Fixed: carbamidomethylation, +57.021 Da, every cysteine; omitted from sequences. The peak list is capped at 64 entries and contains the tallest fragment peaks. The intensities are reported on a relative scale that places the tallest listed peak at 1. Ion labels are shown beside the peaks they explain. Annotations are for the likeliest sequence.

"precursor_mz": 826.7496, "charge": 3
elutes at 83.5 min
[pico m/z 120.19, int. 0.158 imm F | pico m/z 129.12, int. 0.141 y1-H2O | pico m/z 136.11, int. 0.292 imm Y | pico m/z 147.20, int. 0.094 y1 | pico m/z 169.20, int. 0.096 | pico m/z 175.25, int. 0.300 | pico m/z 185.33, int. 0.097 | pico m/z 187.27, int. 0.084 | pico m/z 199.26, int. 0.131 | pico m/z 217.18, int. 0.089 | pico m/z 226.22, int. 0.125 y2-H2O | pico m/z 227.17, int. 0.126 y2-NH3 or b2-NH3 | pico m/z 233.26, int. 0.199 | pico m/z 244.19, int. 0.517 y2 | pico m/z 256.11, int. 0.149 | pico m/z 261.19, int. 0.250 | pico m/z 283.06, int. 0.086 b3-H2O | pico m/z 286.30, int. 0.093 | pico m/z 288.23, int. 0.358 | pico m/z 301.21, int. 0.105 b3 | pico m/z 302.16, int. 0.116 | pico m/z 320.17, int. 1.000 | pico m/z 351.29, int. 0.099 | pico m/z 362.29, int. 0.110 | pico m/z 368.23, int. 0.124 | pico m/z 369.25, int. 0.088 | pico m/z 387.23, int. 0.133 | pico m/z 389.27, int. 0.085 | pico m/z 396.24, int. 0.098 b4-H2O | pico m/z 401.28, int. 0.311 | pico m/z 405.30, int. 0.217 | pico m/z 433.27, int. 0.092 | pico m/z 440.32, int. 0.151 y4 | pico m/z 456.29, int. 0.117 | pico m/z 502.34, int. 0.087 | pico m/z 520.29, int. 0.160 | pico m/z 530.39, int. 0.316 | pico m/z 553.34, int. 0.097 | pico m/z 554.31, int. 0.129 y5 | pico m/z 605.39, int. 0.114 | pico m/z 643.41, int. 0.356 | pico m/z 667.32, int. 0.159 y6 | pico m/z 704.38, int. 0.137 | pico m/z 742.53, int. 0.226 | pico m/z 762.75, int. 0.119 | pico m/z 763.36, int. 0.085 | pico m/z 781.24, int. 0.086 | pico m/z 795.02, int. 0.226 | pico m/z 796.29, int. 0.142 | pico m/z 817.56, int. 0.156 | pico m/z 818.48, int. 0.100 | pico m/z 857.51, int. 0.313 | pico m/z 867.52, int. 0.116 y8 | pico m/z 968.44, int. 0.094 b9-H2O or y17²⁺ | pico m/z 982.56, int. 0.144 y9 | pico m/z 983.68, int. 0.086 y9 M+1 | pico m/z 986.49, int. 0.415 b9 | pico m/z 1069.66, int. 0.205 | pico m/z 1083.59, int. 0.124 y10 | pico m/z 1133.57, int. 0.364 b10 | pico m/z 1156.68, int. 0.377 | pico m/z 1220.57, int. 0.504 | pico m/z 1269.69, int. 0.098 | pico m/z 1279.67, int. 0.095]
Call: ENGIETVKDFVYTDAELNPVPK [0.99]
Modified residues: none
Chemical formula: C111H172N26O38
Monoisotopic mass: 2477.2326 Da
Precursor mass error: -2.3 ppm
Cleavages seen: 11 of 21
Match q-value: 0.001
Protein match: Putative virion structural protein 10 (SPN3US_0084, G5DEH7)
Organism: Salmonella phage
Precursor neutral mass: 2477.227 Da
Order not shown by the fragments: E1-G3, I4-D9, V11-Y12, A15-E16, P19-V20

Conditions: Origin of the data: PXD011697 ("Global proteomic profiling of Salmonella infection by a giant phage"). Organism(s): Salmonella phage SPN3US. Recorded for this sample: material: cells; medium: M9CA medium with glucose. Proteins were cut into peptides with trypsin. Instrument used: Orbitrap Fusion Lumos. Fragment m/z values are accurate only to about 0.5.